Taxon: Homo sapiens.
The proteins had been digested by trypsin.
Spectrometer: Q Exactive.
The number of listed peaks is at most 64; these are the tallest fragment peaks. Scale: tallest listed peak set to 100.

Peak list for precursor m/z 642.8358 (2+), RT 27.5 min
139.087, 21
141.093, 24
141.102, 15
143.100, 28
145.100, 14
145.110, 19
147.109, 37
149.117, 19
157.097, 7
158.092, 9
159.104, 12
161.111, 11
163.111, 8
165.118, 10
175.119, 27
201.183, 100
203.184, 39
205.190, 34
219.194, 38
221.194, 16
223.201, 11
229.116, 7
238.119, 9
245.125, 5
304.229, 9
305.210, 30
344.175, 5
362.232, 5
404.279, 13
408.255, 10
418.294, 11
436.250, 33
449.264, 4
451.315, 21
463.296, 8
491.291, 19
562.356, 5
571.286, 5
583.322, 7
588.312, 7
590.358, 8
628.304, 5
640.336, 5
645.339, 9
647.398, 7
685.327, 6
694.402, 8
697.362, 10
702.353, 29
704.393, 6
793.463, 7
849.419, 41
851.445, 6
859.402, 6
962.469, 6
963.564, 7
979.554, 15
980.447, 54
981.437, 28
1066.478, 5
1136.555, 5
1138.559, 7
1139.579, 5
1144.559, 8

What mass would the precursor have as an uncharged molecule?
Evaluating 2 × (m/z − 1.00728) gives 1283.657 Da.

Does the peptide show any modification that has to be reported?
Yes. What should be reported: an iTRAQ 8-plex tag on the N-terminus.

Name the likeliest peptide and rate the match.
(itraq8)-MFGGPGTASR - 0.99

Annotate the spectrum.
y1-NH3 = 158.09, y1 = 175.12, y2-NH3 = 245.13, whole tag = 305.21, a1 = 408.26, b1 = 436.25, y6-NH3 = 571.29, b2 = 583.32, y6 = 588.31, y7-NH3 = 628.30, b3 = 640.34, y7 = 645.34, y8-NH3 = 685.33, b4 = 697.36, y8 = 702.35, y9 = 849.42, b6 = 851.45

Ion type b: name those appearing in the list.
b1, b2, b3, b4 and b6.

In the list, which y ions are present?
y1, y6, y7, y8 and y9.

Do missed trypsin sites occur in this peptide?
Count: 0.